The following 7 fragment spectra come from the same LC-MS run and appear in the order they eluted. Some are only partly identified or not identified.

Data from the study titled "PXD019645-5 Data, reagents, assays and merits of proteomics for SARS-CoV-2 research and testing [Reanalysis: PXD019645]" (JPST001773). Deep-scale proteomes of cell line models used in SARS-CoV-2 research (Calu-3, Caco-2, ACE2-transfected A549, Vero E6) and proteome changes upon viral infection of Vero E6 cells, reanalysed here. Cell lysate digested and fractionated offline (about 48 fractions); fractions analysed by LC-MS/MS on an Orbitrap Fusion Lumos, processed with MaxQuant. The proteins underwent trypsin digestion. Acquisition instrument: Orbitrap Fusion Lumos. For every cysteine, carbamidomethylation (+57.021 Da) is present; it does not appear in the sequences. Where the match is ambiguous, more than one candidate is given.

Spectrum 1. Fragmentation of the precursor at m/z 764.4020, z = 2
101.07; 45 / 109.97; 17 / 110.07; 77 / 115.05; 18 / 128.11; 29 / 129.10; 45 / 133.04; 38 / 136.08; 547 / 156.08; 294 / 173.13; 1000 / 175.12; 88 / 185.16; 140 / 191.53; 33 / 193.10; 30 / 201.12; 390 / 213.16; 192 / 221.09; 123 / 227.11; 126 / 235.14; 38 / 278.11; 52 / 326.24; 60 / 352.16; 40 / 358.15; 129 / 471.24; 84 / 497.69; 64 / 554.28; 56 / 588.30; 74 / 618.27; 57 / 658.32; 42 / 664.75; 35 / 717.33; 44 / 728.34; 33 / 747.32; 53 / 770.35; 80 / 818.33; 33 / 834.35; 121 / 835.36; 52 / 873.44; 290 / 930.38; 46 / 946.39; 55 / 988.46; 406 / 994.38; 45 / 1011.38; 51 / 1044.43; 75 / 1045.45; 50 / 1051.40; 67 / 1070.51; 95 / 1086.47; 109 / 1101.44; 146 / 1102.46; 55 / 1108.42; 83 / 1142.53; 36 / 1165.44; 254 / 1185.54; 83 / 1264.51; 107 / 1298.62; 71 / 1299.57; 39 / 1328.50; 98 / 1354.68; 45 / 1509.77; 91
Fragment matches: none
Proposed peptide: not identified

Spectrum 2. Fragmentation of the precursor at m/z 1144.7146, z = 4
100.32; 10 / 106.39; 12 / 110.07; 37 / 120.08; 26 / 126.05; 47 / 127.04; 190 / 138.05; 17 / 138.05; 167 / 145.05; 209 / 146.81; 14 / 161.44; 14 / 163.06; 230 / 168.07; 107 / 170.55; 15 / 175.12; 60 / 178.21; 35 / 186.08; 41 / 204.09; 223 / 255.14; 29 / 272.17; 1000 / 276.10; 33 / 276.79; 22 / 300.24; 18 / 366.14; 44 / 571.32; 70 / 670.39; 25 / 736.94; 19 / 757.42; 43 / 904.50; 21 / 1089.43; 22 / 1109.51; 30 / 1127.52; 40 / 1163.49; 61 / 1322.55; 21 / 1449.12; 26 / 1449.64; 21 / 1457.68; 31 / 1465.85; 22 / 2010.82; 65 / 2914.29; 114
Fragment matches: none
Proposed peptide: none found

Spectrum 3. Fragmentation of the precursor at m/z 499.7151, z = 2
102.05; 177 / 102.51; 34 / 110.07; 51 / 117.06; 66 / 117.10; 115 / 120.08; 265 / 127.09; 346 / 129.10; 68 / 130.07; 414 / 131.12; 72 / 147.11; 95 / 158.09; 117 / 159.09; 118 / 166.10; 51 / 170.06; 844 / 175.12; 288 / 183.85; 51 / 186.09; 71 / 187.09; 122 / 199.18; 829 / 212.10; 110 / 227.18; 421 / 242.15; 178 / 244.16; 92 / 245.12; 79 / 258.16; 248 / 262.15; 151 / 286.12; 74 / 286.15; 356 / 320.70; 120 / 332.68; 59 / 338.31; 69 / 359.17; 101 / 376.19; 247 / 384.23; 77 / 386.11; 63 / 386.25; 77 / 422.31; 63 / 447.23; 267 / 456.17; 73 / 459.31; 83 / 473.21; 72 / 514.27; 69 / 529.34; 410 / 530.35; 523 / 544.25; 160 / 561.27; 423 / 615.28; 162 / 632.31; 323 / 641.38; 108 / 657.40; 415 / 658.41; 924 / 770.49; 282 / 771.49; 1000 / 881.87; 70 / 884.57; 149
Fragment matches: none
Proposed peptide: no peptide assigned

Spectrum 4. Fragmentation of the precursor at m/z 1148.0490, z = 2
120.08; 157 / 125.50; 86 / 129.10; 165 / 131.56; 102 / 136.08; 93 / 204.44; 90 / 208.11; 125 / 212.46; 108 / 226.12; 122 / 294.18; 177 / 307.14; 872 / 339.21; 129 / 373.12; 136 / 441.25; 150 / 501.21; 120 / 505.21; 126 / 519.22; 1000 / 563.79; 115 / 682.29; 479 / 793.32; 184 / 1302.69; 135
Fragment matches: 307.14 y2 +CK; 519.22 y4 +PD; 682.29 y5 +Y; 226.12 b2 +QP; 339.21 b3 +I; 129.10 y1-H2O; 501.21 y4-H2O; 793.32 y6-NH3; 208.11 b2-H2O; 120.08 Imm-F; 136.08 Imm-Y
Proposed peptide: QPIFTTQQEAELVQYPDCK (probable, 90%)
Residues whose order the peaks leave open: Q1-P2, F4-Q14, P16-D17, C18-K19

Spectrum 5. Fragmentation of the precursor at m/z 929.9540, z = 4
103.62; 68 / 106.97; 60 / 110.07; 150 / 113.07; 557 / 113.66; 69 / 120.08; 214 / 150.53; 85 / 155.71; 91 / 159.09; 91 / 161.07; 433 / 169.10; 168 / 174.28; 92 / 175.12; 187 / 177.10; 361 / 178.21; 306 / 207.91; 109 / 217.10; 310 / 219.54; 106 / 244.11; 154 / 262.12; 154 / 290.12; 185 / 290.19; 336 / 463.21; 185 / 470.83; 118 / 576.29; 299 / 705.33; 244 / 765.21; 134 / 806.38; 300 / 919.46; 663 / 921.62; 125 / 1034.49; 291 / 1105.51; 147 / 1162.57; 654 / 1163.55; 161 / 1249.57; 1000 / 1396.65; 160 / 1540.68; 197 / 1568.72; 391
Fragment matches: none
Proposed peptide: no reliable match

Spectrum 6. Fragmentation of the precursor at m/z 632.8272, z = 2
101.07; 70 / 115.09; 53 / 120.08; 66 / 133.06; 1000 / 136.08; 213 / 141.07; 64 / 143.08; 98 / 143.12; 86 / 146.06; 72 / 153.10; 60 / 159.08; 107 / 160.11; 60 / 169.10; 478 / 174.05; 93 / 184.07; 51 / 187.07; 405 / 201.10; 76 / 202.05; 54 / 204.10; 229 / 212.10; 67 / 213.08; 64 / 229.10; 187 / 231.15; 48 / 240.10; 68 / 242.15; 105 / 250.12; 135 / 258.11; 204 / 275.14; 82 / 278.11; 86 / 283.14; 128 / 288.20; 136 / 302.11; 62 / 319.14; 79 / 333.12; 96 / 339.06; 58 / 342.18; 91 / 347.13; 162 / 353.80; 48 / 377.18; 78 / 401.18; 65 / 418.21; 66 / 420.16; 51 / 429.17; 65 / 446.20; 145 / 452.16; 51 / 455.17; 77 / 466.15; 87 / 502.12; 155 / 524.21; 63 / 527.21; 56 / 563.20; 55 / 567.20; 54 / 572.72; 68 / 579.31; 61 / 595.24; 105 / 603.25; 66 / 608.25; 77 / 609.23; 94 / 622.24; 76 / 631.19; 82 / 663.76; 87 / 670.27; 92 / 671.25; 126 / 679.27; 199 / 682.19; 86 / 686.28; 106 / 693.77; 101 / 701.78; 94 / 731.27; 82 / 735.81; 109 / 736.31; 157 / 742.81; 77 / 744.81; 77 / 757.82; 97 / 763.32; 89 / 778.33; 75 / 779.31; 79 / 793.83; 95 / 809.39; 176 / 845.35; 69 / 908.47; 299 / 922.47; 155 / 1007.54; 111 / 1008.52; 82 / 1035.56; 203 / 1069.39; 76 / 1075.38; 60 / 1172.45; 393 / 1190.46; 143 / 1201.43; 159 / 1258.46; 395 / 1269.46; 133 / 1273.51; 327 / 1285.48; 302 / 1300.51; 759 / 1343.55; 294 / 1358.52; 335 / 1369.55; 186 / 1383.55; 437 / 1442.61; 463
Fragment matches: none
Proposed peptide: none found

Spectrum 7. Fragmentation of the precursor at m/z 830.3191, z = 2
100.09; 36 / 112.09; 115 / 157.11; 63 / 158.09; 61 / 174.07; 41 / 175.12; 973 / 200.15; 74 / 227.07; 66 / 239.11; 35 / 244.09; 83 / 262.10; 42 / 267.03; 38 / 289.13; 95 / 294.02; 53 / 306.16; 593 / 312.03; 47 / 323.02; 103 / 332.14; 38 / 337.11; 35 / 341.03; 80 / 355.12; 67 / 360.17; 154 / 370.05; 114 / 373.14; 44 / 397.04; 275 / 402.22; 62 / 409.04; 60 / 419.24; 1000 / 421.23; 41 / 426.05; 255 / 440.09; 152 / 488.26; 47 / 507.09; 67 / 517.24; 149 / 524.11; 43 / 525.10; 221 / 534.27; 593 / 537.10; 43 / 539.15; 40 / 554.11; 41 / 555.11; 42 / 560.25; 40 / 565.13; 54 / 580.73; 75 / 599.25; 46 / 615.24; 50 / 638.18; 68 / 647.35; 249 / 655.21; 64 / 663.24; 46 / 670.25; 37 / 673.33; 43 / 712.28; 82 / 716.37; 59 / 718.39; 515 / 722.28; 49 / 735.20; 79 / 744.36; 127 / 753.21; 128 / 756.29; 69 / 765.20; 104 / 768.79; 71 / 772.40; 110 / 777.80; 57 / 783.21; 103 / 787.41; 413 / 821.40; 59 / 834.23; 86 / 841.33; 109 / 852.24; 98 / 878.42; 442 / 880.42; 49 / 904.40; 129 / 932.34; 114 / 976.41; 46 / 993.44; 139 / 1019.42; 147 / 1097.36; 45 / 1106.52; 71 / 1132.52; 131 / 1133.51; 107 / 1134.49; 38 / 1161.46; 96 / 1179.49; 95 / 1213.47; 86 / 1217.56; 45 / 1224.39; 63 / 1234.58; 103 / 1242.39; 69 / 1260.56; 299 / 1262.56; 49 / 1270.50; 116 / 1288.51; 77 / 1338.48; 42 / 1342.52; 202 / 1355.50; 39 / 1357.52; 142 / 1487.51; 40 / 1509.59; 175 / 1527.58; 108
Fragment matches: none
Proposed peptide: no confident match